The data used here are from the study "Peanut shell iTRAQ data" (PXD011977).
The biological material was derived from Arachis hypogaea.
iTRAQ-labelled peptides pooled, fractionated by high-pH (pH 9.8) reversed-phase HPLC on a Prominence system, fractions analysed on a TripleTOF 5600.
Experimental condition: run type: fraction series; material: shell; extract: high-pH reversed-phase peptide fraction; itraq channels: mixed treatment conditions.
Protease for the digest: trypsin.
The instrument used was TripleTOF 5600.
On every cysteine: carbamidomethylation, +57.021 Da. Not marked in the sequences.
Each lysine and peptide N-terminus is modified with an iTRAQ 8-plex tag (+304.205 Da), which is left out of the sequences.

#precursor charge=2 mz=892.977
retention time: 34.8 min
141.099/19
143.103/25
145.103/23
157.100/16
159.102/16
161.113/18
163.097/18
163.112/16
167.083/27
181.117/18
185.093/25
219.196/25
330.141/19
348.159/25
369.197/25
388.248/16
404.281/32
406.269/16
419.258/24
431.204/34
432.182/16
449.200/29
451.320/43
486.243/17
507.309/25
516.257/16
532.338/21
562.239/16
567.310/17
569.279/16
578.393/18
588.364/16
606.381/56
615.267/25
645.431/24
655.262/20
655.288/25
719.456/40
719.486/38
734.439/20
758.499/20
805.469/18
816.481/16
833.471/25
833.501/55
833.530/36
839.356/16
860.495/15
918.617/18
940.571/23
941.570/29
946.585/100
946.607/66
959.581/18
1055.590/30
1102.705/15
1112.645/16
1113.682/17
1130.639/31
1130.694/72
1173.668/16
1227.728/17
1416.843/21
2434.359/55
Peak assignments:
  655.288 y6
  839.356 y8 +PS
  507.309 b2 +TT
  606.381 b3 +V
  719.456 b4 +I
  833.501 b5 +N
  946.585 b6 +L
  1130.694 b8 +PS
  1227.728 b9 +P
  588.364 b3-H2O
  816.481 b5-NH3
  1112.645 b8-H2O
  449.200 int(PSYT)
Peptide: TTVINLPSPSYTMG (prob. 0.98)
Mods: only the fixed ones; Molecular formula: C72[13C]7H129N18[15N]O25S; Intensity explained: 29%; Bonds covered: 7 of 13; Neutral mass: 1783.939 Da; Stretches of unproven order: T1-T2, P7-S8, S10-G14